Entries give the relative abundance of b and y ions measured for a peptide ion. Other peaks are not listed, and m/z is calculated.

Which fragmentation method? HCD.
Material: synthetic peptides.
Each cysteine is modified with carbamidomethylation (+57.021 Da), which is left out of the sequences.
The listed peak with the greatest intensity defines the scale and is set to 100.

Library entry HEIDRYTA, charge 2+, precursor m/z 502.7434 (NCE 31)
191.103 3 y2
267.109 45 b2
326.164 8 b5++
380.193 4 b3
407.696 4 b6++
458.220 10 b7++
495.220 4 b4
510.267 13 y4
625.294 15 y5
651.321 2 b5
738.378 86 y6
814.384 1 b6
867.421 100 y7

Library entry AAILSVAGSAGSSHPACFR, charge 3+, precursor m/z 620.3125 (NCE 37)
143.081 5 b2
175.119 14 y1
256.166 29 b3
322.187 4 y2
394.187 5 y6++
545.248 7 y10++
553.255 5 y4
617.275 21 y12++
650.308 100 y5
652.794 22 y13++
787.367 22 y6
874.399 11 y7
961.431 15 y8
1018.452 27 y9
1089.489 16 y10
1176.521 12 y11
1233.543 18 y12
1304.580 12 y13

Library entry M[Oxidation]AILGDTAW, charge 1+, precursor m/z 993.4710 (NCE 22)
205.097 1 y1
219.080 6 b2
276.134 1 y2
332.164 40 b3
377.182 1 y3
445.248 33 b4
492.209 1 y4
502.269 12 b5
549.230 10 y5
617.296 34 b6
662.314 61 y6
718.344 49 b7
775.398 19 y7
789.381 100 b8

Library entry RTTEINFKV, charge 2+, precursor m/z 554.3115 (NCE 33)
118.086 1 y1
246.181 25 y2
359.204 3 b3
393.250 4 y3
488.246 45 b4
601.330 31 b5
715.373 100 b6
862.442 64 b7
990.537 4 b8

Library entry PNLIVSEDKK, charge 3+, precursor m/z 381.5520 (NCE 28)
138.108 6 y2++
147.113 7 y1
195.621 3 y3++
212.103 31 b2
275.208 26 y2
303.658 16 y5++
325.187 100 b3
353.193 6 y6++
390.235 18 y3
409.735 2 y7++
438.271 61 b4
466.277 3 y8++
519.277 16 y4
523.298 8 y9++
537.340 8 b5
606.309 87 y5
624.372 1 b6
705.378 24 y6
818.462 10 y7
868.441 1 b8

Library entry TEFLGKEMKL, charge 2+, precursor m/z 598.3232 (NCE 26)
132.102 18 y1
231.098 100 b2
378.166 50 b3
483.278 47 y8++
705.396 48 y6
805.409 14 b7
818.480 39 y7
965.549 62 y8

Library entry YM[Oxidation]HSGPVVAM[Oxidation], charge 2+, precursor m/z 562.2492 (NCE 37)
166.053 100 y1
237.090 69 y2
296.613 1 b5++
311.106 2 b2
336.159 3 y3
345.139 3 b6++
394.673 3 b7++
444.208 1 b8++
448.165 9 b3
532.280 1 y5
535.197 9 b4
592.218 12 b5
689.271 3 b6
788.340 22 b7
887.408 7 b8
958.445 2 b9

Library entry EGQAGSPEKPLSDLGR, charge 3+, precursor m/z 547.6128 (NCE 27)
175.119 1 y1
187.071 2 b2
232.140 2 y2
274.145 1 y5++
315.130 11 b3
345.224 13 y3
379.214 15 y7++
386.167 3 b4
443.188 1 b5
443.261 12 y8++
460.251 4 y4
491.235 1 b10++
507.783 2 y9++
547.283 25 y5
556.309 97 y10++
599.825 30 y11++
628.336 100 y12++
660.367 6 y6
663.854 94 y13++
727.884 5 y14++
756.394 8 y15++
757.420 49 y7
884.411 1 b9
885.515 3 y8
1014.558 1 y9
1111.611 1 y10